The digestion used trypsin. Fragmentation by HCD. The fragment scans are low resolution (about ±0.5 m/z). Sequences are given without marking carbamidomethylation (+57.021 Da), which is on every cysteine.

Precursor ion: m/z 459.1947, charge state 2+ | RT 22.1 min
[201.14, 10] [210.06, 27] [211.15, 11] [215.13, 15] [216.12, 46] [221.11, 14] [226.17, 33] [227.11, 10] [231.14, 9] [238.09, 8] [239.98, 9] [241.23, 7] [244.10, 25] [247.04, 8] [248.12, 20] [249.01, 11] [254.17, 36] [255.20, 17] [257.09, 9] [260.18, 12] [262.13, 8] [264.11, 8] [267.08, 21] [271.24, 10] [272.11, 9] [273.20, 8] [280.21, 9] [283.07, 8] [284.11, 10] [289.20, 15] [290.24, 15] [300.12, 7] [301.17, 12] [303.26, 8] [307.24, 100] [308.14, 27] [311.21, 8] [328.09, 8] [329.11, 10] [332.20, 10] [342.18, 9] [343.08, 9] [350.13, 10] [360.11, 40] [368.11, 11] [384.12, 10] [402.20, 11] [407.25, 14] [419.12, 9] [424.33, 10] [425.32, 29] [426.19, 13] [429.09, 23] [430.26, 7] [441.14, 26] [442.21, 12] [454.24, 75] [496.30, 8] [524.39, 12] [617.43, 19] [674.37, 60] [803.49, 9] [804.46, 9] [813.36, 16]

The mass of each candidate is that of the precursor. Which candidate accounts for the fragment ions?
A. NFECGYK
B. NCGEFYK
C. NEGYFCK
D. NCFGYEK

Best fit: C

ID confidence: confident
Identified fragments: 216.12 a2, 226.17 b2-H2O, 244.10 b2, 283.07 b3-H2O, 284.11 b3-NH3, 289.20 y2-H2O, 301.17 b3, 307.24 y2, 402.20 y6++, 454.24 y3, 617.43 y4, 674.37 y5, 803.49 y6